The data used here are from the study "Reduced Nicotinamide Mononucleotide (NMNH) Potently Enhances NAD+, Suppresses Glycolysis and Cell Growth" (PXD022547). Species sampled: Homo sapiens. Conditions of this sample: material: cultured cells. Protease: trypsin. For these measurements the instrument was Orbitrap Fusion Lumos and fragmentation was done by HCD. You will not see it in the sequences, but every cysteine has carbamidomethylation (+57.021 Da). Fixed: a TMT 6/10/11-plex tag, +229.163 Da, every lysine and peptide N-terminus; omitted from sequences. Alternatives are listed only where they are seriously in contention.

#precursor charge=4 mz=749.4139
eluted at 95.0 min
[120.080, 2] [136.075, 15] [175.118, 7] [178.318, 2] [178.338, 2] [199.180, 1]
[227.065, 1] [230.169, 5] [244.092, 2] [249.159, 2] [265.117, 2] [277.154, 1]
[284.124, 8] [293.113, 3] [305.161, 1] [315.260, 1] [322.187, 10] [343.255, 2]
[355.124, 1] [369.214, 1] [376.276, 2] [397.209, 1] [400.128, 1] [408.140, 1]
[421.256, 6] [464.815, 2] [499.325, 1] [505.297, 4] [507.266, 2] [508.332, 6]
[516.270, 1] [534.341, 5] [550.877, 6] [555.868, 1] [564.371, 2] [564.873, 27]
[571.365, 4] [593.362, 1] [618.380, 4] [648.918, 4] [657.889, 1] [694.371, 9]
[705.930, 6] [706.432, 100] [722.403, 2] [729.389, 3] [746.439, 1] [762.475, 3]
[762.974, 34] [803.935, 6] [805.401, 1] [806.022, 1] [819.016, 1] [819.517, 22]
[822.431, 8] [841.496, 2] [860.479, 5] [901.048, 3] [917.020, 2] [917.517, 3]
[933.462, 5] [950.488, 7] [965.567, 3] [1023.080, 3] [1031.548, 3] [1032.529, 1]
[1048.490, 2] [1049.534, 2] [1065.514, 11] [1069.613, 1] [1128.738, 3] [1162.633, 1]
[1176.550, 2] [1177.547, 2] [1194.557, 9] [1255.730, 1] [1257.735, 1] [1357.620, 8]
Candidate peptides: {"ILDKSLPADILYEDQQCLVFR": "secure, 99%"}
Chemical formula: C130[13C]8H222N30[15N]2O39S
Monoisotopic mass: 2993.6302 Da
Protein's organism: Homo sapiens
Measured neutral mass: 2993.626 Da
Marked peaks: {"y1": 175.12, "y2": 322.19, "y3": 421.26, "y4": 534.34, "y5": 694.37, "y6": 822.43, "y7": 950.49, "y8": 1065.51, "y9": 1194.56, "y10": 1357.62, "b1": 343.26, "b3": 571.37, "b4 2+": 464.82, "b5 2+": 508.33, "b6": 1128.74, "b6 2+": 564.87, "b8 2+": 648.92, "b9 2+": 706.43, "b10 2+": 762.97, "b11 2+": 819.52, "b12 2+": 901.05, "b13 2+": 965.57, "b14 2+": 1023.08, "y2-NH3": 305.16, "y6-NH3": 805.40, "y7-NH3": 933.46, "y8-NH3": 1048.49, "y9-H2O": 1176.55, "b5-H2O 2+": 499.33, "b6-H2O 2+": 555.87, "a1": 315.26, "int DQ": 244.09, "int LY-CO": 249.16, "int YE-CO": 265.12, "int LY": 277.15, "int PAD": 284.12, "int YE": 293.11, "int SLPA": 369.21, "int LPAD": 397.21, "int YED": 408.14, "immonium F": 120.08, "immonium Y": 136.08, "intact tag": 230.17, "y9-H2O isotope": 1177.55}